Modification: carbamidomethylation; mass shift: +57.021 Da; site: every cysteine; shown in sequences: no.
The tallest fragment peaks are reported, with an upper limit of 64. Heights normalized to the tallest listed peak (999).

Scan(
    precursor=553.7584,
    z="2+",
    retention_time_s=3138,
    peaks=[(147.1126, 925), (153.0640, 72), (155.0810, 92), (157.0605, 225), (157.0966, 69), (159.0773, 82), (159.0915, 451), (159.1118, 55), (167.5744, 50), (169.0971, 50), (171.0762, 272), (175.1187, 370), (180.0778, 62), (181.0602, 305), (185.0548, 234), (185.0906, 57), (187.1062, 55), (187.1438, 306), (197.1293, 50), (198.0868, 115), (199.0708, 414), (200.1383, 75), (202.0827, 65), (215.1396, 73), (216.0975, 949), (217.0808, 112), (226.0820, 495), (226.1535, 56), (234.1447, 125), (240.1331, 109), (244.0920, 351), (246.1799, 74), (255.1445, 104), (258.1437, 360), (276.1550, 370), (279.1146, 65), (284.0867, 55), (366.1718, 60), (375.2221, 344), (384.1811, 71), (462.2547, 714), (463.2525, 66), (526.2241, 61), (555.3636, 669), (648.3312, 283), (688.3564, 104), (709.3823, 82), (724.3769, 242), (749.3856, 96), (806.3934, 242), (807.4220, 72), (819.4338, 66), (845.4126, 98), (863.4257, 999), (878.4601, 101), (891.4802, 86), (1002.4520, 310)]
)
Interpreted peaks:
* 863.4257 = y8
* 216.0975 = a2
* 147.1126 = y1
* 462.2547 = y4
* 226.0820 = b2-H2O
* 159.0915 = W immonium
* 276.1550 = y2
* 258.1437 = y2-H2O
* 244.0920 = b2
* 375.2221 = y3
* 648.3312 = y5
* 806.3934 = y7
* 845.4126 = y8-H2O
* 749.3856 = y6
* 159.0773 = GT internal
* 187.1062 = SV internal
* 159.1118 = SV-CO internal
* 284.0867 = b3-NH3
* 169.0971 = SV-H2O internal
Best hit: NEGGTWSVEK, firm, 99%
Mods: none
Calculated mass: 1105.5040 Da
Mass error: -1.6 ppm
Matched intensity: 56%
Backbone bonds with an ion: 8 of 9
Taxon: Homo sapiens
Observed mass: 1105.502 Da

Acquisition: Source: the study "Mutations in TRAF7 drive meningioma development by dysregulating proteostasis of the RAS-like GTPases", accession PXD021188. Sample species: Homo sapiens. Recorded for this sample: material: primary meningeal cells; extract: tryptic digest, total proteome. Protein digestion was performed with trypsin. Measurements were performed with Q Exactive HF as the instrument.